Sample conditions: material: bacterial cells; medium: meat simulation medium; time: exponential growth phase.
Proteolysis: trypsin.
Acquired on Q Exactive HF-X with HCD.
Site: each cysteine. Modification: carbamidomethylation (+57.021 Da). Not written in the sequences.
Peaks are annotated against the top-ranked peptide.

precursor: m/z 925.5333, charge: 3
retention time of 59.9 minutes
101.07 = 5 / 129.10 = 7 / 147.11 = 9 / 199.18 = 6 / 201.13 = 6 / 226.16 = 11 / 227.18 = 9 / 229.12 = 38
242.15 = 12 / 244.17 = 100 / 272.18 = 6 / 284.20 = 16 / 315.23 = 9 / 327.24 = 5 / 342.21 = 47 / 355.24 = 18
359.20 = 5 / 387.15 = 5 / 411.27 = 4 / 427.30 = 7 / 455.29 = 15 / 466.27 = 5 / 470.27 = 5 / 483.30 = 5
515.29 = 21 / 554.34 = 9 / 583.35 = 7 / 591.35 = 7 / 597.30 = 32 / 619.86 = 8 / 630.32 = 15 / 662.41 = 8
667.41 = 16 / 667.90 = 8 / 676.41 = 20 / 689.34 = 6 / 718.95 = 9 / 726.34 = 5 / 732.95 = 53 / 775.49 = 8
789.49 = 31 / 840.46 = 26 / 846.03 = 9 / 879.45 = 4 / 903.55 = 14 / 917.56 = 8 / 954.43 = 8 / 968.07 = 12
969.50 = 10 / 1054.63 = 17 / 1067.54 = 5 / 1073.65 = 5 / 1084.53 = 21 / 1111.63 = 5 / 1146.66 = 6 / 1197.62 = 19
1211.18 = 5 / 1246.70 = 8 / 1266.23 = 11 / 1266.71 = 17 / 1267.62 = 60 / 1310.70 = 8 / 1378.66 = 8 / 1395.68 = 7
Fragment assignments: y1 +K (147.11) | y2 +P (244.17) | y3 +D (359.20) | y5 +GV (515.29) | y6 +N(+0.98) (630.32) | y8 +PL (840.46) | y9 +E (969.50) | y10 +D (1084.53) | y11 +L (1197.62) | y12 +I (1310.70) | y21++ (1146.66) | b3 +LGI (284.20) | b4 +A (355.24) | b5 +Q (483.30) | b6 +A (554.34) | b9 +IIH (917.56) | b10 +H (1054.63) | b12++ +PS (619.86) | b13++ +L (676.41) | b14++ +L (732.95) | b15++ +I (789.49) | b16++ +L (846.03) | b17++ +D (903.55) | b18++ +E (968.07) | y1-H2O (129.10) | y2-H2O (226.16) | b5-NH3 (466.27) | b13-NH3++ (667.90) | a4 (327.24) | internal II-CO (199.18) | internal SL (201.13) | internal II (227.18) | internal LD (229.12) | internal GIA (242.15) | internal ILD (342.21) | internal N(+0.98)GVD (387.15) | internal PSLL (411.27) | internal SLLI (427.30) | internal LILD (455.29) | internal PLN(+0.98)GVD (597.30) | Q immonium (101.07)
Top candidate: LGIAQAIIHHPSLLILDEPLN(+0.98)GVDPK, 99%
Modifications: deamidation on N21
Molecular formula: C127H208N32O37
Calculated mass: 2773.5378 Da
Matched intensity: 75%
Cleavages seen: 18 of 25
Protein match: ABC transporter ATP-binding protein (RAK27_10390, A0AAW9K749)
Residues: 143-168
Organism: Carnobacterium maltaromaticum
Order taken from the database: L1-I3, I7-H9, P11-S12, P19-L20, G22-V23